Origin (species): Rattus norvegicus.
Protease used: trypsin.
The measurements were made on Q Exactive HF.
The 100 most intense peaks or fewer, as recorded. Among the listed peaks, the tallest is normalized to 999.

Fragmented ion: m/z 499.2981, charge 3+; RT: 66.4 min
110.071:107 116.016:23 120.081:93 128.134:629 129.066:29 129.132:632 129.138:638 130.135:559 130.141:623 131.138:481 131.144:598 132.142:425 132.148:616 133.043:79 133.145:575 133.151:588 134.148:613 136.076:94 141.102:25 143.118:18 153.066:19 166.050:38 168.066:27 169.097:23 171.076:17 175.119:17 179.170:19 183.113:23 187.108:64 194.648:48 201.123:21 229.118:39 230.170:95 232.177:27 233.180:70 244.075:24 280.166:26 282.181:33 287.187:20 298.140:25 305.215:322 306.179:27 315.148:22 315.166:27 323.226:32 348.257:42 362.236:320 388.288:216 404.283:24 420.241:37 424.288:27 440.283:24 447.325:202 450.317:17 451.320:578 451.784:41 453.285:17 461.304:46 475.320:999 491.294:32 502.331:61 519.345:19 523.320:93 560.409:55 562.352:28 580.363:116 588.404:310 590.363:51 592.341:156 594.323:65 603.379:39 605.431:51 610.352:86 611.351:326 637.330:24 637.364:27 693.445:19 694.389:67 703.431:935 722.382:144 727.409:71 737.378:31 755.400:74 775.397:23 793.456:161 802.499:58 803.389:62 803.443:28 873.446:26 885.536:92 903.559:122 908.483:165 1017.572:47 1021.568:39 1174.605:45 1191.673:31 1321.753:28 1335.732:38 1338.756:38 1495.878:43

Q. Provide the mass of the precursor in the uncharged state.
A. The value is 1494.872 Da, the product of (m/z − 1.00728) and 3.

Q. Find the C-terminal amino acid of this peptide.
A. Lysine, symbol K.

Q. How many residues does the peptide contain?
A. Residues: 8.

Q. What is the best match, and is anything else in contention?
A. {"(+304.21)-GLLDVT(-18.01)C(+57.02)K(+304.21)": "90%"}

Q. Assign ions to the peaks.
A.
475.320	b2+
703.431	b4+
129.138	reporter
129.132	reporter
128.134	reporter
130.141	reporter
132.148	reporter
134.148	reporter
131.144	reporter
133.151	reporter
451.320	y1+
133.145	reporter
130.135	reporter
131.138	reporter
132.142	reporter
611.351	y2+
305.215	cleaved tag
362.236	b1+
588.404	b3+
447.325	a2+
908.483	y5+
793.456	y4+
885.536	b6+
133.043	Imm-C(cam)
694.389	y3+
594.323	y2-NH3+
802.499	b5+
560.409	a3+
1495.878	precursor+
229.118	int(LD)
1021.568	y6+
306.179	y2++
298.140	int(DVT(-18.01))
244.075	int(T(-18.01)C(+57.02))
183.113	int(VT(-18.01))
201.123	int(LD-CO)